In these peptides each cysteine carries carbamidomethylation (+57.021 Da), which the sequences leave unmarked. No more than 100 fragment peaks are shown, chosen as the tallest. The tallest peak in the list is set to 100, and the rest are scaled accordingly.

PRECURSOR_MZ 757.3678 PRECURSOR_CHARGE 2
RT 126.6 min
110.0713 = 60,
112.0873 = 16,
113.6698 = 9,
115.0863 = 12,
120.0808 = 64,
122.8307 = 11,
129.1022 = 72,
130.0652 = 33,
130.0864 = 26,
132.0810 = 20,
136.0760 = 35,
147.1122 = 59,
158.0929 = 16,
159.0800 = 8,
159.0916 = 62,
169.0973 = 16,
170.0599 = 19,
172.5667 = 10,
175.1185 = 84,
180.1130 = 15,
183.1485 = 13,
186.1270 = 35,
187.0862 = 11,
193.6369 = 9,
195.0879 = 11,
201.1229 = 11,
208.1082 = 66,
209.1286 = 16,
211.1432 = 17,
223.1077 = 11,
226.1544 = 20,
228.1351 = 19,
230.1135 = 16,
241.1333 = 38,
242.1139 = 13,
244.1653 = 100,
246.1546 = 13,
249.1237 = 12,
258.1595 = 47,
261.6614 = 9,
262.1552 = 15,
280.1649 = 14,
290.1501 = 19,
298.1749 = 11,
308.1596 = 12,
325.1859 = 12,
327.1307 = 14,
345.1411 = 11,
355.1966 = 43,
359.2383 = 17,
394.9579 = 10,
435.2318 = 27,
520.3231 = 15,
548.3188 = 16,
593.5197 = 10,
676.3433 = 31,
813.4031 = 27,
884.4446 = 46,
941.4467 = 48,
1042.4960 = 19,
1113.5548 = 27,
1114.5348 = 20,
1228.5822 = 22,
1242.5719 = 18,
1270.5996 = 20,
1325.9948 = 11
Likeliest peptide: WVDTQAHGMELAR 99%
Mass error: +4.4 ppm
Intensity explained: 30%
Measured neutral mass: 1512.721 Da
Cleavage: one end was not made by the enzyme
Ion assignments:
| m/z | ion |
|---|---|
| 175.1185 | y1 |
| 159.0916 | imm. W |
| 110.0713 | imm. H |
| 258.1595 | a2 |
| 884.4446 | y8 |
| 676.3433 | y6 |
| 1113.5548 | y10 |
| 813.4031 | y7 |
| 1228.5822 | y11 |
| 359.2383 | y3 |
| 158.0929 | y1-NH3 |
| 112.0873 | imm. R-NH3 |
| 327.1307 | int(DTQ-H2O) |
| 246.1546 | y2 |
| 345.1411 | int(DTQ) |

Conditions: This one is from Chlamydomonas reinhardtii. Sample conditions: strain: M32; genotype: wild type; material: isolated cilia. Enzymatic digestion was performed using trypsin. These are HCD spectra acquired on Q Exactive HF.